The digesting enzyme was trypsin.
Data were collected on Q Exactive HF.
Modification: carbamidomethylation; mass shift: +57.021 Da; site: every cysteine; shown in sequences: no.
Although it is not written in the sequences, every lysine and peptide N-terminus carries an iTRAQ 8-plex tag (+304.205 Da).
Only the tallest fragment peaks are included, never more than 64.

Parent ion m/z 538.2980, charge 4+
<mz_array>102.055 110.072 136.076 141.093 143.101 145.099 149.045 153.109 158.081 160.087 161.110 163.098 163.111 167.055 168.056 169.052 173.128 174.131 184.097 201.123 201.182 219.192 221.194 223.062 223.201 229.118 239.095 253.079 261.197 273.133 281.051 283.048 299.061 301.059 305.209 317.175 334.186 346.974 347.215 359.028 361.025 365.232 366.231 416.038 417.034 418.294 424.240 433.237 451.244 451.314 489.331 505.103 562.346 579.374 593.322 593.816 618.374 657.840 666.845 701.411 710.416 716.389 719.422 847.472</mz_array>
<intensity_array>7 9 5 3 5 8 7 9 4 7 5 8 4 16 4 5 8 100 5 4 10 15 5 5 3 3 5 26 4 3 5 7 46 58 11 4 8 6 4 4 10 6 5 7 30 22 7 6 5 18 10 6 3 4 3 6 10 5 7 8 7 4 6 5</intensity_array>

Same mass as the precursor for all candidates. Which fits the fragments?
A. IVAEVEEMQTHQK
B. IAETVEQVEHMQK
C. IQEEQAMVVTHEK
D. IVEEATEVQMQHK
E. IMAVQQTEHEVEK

The peptide is IAETVEQVEHMQK (B). Matched b and y ions by option: 3 for A, 10 for B, 2 for C, 4 for D and 2 for E.

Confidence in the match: 99%
Identified fragments: 451.31 = y1, 579.37 = y2, 710.42 = y3, 847.47 = y4, 424.24 = y4²⁺, 666.85 = y8²⁺, 418.29 = b1, 489.33 = b2, 618.37 = b3, 719.42 = b4, 562.35 = y2-NH3, 593.32 = y7-H2O²⁺, 593.82 = y7-NH3²⁺, 657.84 = y8-H2O²⁺, 701.41 = b4-H2O, 102.06 = Imm-E, 110.07 = Imm-H, 305.21 = intact tag